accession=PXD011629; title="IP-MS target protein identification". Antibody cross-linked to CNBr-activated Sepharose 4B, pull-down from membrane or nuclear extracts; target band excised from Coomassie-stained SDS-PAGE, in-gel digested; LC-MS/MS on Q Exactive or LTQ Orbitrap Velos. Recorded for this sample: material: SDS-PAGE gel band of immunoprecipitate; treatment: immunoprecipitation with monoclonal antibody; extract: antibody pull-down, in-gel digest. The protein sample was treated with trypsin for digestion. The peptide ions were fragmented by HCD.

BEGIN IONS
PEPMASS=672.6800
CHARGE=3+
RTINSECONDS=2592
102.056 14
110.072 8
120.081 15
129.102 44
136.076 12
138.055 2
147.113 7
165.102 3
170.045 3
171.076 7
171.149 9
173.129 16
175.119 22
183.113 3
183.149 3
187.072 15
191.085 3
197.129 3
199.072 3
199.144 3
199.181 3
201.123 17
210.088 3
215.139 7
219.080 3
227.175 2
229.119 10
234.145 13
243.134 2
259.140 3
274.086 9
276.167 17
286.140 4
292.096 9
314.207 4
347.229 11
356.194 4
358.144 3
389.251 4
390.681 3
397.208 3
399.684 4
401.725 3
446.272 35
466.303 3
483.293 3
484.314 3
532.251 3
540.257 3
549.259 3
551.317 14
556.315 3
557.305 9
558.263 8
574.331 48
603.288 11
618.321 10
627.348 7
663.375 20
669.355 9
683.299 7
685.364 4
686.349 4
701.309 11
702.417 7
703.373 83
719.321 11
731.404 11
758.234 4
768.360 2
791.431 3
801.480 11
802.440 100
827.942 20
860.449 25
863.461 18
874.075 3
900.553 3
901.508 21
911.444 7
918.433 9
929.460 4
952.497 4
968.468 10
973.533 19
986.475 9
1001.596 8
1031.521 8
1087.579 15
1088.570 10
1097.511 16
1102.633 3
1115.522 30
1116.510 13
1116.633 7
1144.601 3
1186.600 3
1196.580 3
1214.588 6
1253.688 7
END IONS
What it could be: {"ESTEKGSPLGEVVEQGITR": "99%"}
Theoretical neutral mass: 2015.0171 Da
Mass error: +0.5 ppm
Intensity explained: 54%
Backbone bonds with an ion: 11 of 18
Protein match: Small ribosomal subunit protein mS29 (DAP3, P51398)
Location: 214-232
Species: Homo sapiens
Peak assignments:
y7	802.440
y6	703.373
y5	574.331
y4	446.272
b11	1115.522
y1	175.119
y8	901.508
int. EV-CO	201.123
y2	276.167
b11-H2O	1097.511
int. GE	187.072
y10	1087.579
a1	102.056
b7-H2O	701.309
b7	719.321
b10-H2O	968.468
int. EV	229.119
y5-NH3	557.305
b10	986.475
int. VV-CO	171.149
b11²⁺	558.263
b9-H2O	911.444
int. IT	215.139
b12	1214.588
y6-H2O	685.364
int. GEV	286.140
b9	929.460
y3	389.251
y6-NH3	686.349
b8-H2O²⁺	399.684
int. PLGE	397.208
b11-H2O²⁺	549.259
int. VV	199.144
b12-H2O	1196.580
y7²⁺	401.725
a12	1186.600
int. IT-H2O	197.129
y2-NH3	259.140
y5-H2O	556.315
b2-H2O	199.072